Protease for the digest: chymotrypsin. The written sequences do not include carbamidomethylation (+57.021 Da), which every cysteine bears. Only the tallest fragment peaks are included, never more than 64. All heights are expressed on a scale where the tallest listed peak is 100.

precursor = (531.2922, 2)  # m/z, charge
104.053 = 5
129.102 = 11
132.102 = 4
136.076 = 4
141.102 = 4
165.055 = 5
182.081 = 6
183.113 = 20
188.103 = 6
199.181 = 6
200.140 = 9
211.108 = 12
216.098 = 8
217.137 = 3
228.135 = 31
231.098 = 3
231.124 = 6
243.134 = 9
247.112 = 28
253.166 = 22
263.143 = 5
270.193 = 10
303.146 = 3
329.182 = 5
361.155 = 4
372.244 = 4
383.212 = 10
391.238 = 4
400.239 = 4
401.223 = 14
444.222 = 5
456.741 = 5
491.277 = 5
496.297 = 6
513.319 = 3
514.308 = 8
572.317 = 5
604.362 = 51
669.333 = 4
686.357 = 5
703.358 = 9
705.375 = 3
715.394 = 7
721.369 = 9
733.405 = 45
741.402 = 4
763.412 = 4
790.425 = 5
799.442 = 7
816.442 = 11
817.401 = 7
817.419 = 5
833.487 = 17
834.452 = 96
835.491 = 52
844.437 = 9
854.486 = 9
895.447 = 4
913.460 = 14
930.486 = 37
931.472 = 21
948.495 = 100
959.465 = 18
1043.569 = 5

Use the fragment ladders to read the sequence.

The neutral mass is 1060.570 Da for the 2+ precursor at m/z 531.2922.

From the C-terminus, the y series, with water plus one proton (19.018) as its origin:
y1 132.102: +113.084 = L/I
y2 263.143: +131.041 = M
y3 391.238: +128.095 = K
y5 604.362: +213.124 = possibly G + R, or N + V (order not shown)
y6 733.405: +129.043 = E
y7 834.452: +101.047 = T
y8 948.495: +114.043 = N
Remaining mass between the last y ion and MH+: 113.08 = L/I

Beginning at a proton (1.007), read the b ions from the N-terminus:
b2 228.135: +227.128 = possibly A + R, or L/I + N, or Q + V (order not shown)
b3 329.182: +101.047 = T
b? 799.442: +470.260 = a gap, not read here
b? 930.486: +131.044 = M
Remaining mass between the last b ion and MH+ - H2O: 113.08 = L/I

Sequence with mass gaps: LNTE<213.124>KML. L = Leu or Ile.

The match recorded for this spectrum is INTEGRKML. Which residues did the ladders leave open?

Gap 213.124 -> GR (213.123)
The peptide's calculated mass is 1060.570 Da.

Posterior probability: 99%
Interpreted peaks: imm. M = 104.053, y1 = 132.102, internal-NT-CO = 188.103, a2 = 200.140, b2-NH3 = 211.108, internal-NT = 216.098, b2 = 228.135, internal-TE = 231.098, y2 = 263.143, b3 = 329.182, y3 = 391.238, internal-TEGR = 444.222, b8-H2O²⁺ = 456.741, y5 = 604.362, y6-H2O = 715.394, y6 = 733.405, b7 = 799.442, y7-H2O = 816.442, y7-NH3 = 817.419, y7 = 834.452, b8-NH3 = 913.460, b8 = 930.486, y8-NH3 = 931.472, y8 = 948.495